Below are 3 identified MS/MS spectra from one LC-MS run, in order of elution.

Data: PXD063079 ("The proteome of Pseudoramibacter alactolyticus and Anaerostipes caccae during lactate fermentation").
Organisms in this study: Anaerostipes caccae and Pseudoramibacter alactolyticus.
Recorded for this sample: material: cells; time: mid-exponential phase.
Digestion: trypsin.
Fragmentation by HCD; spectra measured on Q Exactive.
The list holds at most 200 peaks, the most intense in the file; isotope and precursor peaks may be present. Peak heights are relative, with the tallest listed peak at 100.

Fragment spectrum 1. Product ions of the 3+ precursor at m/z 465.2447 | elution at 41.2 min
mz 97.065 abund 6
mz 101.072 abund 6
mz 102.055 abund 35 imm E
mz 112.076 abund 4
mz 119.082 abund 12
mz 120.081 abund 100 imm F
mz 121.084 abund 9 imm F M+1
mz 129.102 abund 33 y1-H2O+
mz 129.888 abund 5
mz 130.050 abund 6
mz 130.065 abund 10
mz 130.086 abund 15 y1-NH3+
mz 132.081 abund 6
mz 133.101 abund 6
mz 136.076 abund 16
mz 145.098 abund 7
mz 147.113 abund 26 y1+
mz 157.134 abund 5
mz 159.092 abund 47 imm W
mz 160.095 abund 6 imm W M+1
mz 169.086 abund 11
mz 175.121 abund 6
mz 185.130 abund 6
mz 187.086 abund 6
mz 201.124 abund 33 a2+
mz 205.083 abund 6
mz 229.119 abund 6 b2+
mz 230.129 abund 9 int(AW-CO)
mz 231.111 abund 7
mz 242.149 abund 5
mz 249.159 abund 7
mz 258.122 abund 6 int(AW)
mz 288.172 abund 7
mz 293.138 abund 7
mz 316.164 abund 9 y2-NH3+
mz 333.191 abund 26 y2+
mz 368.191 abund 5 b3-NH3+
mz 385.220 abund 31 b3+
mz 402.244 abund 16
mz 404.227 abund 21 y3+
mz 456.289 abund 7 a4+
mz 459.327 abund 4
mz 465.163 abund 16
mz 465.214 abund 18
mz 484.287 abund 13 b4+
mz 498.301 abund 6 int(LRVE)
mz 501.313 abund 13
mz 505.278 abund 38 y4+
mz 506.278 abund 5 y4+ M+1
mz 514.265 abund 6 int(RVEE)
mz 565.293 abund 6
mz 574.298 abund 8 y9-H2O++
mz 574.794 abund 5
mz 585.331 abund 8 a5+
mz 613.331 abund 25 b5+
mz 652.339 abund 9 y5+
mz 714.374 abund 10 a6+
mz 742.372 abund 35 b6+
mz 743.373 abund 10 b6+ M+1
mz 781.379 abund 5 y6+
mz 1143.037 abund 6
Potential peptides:
- DLRVEEFTAWK (99%)

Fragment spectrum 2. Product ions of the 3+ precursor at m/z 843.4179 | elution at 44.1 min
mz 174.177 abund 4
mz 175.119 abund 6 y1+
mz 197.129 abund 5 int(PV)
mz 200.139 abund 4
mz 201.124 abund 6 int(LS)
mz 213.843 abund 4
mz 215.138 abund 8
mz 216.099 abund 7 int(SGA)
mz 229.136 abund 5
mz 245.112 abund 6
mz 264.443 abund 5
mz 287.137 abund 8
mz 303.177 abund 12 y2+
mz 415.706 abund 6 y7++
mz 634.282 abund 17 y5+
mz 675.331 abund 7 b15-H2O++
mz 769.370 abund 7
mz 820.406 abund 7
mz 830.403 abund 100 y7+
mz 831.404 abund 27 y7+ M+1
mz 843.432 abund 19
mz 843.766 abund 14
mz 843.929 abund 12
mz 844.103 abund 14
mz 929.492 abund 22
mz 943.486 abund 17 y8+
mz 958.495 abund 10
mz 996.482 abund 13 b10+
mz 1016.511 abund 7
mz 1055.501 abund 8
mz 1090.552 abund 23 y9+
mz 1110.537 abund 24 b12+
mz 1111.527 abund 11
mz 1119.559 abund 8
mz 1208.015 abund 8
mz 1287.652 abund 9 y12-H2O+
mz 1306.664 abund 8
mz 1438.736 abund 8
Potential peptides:
- KGGVM(+15.99)ASSYVGGLSGAFIPVSEDQR (90%)

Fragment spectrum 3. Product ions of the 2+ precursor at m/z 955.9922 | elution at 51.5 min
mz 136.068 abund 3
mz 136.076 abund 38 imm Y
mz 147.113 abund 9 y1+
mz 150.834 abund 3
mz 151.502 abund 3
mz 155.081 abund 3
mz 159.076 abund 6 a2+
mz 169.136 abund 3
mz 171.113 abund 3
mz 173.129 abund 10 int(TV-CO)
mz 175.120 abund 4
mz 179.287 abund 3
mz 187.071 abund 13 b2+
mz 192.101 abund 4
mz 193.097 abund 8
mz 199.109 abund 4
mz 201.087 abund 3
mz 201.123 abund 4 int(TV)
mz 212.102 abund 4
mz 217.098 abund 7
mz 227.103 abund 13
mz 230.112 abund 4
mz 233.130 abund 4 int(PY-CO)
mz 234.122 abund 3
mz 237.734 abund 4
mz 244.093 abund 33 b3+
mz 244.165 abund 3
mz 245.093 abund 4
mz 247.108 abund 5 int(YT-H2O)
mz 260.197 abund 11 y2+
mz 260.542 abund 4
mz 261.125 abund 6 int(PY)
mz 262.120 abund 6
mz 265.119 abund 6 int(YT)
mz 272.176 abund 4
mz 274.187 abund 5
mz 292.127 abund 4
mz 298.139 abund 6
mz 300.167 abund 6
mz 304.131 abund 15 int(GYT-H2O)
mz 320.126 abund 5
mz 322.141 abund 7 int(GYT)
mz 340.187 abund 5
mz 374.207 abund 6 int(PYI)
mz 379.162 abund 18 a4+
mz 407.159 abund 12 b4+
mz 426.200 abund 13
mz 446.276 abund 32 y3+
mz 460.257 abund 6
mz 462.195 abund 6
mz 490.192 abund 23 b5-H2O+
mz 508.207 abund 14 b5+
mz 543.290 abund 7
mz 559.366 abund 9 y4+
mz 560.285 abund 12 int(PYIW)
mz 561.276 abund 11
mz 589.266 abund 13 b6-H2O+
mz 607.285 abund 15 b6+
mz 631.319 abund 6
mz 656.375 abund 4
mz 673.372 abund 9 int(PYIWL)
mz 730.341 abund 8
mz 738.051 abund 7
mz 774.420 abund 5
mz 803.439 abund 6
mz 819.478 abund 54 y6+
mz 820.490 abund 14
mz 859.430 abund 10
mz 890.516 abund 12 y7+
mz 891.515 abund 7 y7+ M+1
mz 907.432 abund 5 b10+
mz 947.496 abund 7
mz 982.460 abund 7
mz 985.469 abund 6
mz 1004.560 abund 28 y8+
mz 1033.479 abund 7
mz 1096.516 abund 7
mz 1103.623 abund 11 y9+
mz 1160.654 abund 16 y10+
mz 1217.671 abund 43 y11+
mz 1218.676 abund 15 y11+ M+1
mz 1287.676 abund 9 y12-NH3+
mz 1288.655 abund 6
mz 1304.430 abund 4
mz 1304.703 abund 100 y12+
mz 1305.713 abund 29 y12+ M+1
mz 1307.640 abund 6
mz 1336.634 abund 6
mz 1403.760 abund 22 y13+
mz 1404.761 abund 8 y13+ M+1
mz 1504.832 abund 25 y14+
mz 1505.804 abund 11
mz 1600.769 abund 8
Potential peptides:
- DAGYTVSGGVNAPYIWLK (99%)